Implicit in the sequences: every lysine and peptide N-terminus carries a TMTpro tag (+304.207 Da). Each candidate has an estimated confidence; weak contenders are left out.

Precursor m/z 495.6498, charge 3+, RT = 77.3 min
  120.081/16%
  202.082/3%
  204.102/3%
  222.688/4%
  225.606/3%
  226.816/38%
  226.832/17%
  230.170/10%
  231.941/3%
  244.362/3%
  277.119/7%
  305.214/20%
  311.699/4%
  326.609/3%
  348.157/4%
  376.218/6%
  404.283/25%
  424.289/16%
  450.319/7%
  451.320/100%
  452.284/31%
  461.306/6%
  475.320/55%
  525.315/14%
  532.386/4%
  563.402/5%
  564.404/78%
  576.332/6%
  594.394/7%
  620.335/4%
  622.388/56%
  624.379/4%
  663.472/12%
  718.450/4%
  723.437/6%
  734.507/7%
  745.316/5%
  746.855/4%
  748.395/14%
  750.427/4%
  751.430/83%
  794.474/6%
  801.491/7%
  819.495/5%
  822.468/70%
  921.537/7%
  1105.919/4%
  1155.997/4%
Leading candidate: VAFQ[Deamidated]AVIK 0.99
Calculated monoisotopic mass: 1483.9259 Da
Error: +1.1 ppm
Explained intensity: 69%
Cleavages seen: 7 of 7
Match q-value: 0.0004
Residues the ladder does not order: none
Marked peaks: Imm-F at 120.081 | int FQ[Deamidated] at 277.119 | cleaved tag at 305.214 | int AFQ[Deamidated] at 348.157 | b1 at 404.283 | y1 at 451.320 | b2 at 475.320 | y2 at 564.404 | a3 at 594.394 | b3 at 622.388 | y3 at 663.472 | a4 at 723.437 | y4 at 734.507 | b4 at 751.430 | a5 at 794.474 | b5 at 822.468 | b6 at 921.537

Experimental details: Cleavage enzyme: trypsin. Spectra from Orbitrap Fusion Lumos.